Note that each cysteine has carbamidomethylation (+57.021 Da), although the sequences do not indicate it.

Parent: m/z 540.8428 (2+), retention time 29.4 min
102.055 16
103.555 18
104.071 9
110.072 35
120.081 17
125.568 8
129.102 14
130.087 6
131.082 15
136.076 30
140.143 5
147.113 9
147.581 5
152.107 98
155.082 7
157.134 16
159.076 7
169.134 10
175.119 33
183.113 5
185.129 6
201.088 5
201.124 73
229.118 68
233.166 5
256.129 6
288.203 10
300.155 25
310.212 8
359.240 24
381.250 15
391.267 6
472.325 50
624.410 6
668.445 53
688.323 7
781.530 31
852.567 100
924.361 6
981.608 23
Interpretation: VEALK(+68.03)LAIR
Probability: 0.99
Modifications: crotonylation on K5
Precursor mass error: +0.7 ppm
Intensity explained: 63%
Bond coverage: 8 of 8
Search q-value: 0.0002
Order not shown by the fragments: none
Peak identities:
175.119 → y(1)
288.203 → y(2)
359.240 → y(3)
472.325 → y(4)
668.445 → y(5)
781.530 → y(6)
391.267 → y(6)²⁺
852.567 → y(7)
981.608 → y(8)
229.118 → b(2)
300.155 → b(3)
201.124 → a(2)
157.134 → internal-AL-CO
185.129 → internal-AL
201.088 → internal-EA
310.212 → internal-LK(+68.03)
381.250 → internal-ALK(+68.03)
102.055 → imm E

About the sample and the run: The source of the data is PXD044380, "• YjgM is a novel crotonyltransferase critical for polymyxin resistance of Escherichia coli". The sample was obtained from Escherichia coli. Peptides were generated by digestion with trypsin. The instrument was Q Exactive, and the fragmentation method was HCD.